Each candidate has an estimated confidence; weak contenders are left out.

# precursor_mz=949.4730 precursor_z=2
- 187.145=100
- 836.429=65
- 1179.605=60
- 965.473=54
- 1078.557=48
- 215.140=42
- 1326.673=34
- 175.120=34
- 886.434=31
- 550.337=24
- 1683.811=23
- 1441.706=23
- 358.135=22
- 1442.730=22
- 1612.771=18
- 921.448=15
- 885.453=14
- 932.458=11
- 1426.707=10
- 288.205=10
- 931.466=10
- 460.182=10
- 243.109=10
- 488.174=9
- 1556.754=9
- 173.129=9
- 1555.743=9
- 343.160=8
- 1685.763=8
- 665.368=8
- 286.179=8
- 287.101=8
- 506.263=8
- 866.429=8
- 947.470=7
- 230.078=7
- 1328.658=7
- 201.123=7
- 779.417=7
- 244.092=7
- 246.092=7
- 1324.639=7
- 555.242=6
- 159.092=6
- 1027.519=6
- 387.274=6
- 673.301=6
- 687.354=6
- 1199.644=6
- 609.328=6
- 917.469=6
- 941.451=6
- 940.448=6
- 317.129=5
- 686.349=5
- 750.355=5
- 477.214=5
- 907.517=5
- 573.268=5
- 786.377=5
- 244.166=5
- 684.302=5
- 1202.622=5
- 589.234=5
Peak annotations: y1 +R 175.120; y2 +L 288.205; y3 +V 387.274; y4 +Y 550.337; y5 +D 665.368; y7 +GN 836.429; y8 +E 965.473; y9 +L 1078.557; y10 +T 1179.605; y11 +F 1326.673; y12 +D 1441.706; y13 +N 1555.743; y14 +G 1612.771; y15 +A 1683.811; b2 +TI 215.140; b3 +A 286.179; y8-H2O 947.470; b6-NH3 555.242; a2 187.145; int. ND 230.078; int. AGN 243.109; int. GND 287.101; int. AGND 358.135; y13 isotope 1556.754
Likeliest peptide: TIAGNDFTLEGNDYVLR
Match probability: 0.99
Mods: none; Molecular formula: C83H128N22O29; Monoisotopic mass: 1896.9218 Da; Error: +5.1 ppm; Intensity explained: 66%; From protein: Aspartic protease (CatD, Q7Z1E4); Species: Bombyx mori; Observed mass: 1896.931 Da; Termini: one end was not made by the enzyme; Residues whose order the peaks leave open: T1-I2, G11-N12

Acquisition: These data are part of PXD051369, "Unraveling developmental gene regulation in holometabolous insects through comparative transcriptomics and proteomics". Source species: Bombyx mori. Sample details: material: whole animal; time: pupa, day 3 post-pupation; stage: pupa. Proteins were subjected to digestion with trypsin. The instrument was Orbitrap Exploris 480, and the fragmentation method was HCD.